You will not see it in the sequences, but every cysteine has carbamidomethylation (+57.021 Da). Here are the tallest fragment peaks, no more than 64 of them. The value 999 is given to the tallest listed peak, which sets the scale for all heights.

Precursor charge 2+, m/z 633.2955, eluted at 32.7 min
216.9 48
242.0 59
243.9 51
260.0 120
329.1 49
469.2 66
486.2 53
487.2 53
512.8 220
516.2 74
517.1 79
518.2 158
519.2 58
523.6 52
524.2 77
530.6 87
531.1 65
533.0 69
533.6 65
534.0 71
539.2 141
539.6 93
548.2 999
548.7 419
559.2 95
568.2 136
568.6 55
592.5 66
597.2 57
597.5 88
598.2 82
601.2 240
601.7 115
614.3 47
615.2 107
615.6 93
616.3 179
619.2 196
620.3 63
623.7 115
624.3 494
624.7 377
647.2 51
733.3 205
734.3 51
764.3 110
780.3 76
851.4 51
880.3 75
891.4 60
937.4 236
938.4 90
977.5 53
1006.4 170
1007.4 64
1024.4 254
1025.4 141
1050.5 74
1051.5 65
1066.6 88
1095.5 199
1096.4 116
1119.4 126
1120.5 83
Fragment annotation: y2 +LK = 260.0; y5 +PM[+15.9949]D = 619.2; y6 +N = 733.3; y7 +M[+15.9949] = 880.3; y8 +G = 937.4; y8(2+) = 469.2; y9 +S = 1024.4; y9(2+) = 512.8; y10 +A = 1095.5; y10(2+) = 548.2; y11(2+) +V = 598.2; b3 +AVA = 242.0; b4 +S = 329.1; b6 +GM[+15.9949] = 533.0; b7 +N = 647.2; b9 +PM[+15.9949] = 891.4; b10 +D = 1006.4; b11 +L = 1119.4; y5-18 = 601.2; y10-18(2+) = 539.2; b6-17 = 516.2; precursor-18(2+) = 624.3; y5 iso1 = 620.3; y6 iso1 = 734.3; y8 iso1 = 938.4; y9 iso1 = 1025.4; y10 iso1 = 1096.4; b11 iso1 = 1120.5
Candidates, best first: {"AVASGM[+15.9949]NPM[+15.9949]DLK": "very high"}
Modified residues: oxidation on M6 and oxidation on M9 | Monoisotopic mass: 1264.5792 Da | Explained intensity: 57% | Cleavages seen: 10 of 11

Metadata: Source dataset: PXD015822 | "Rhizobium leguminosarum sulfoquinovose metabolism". The sample analysed here came from Rhizobium cf. leguminosarum. Sample details: material: whole cell lysate; treatment: sulfoquinovose. Digestion protease: trypsin. Peptides were fragmented with CID and the spectra were recorded on LTQ Orbitrap Elite. Fragment masses are of low resolution, good to about 0.5 m/z.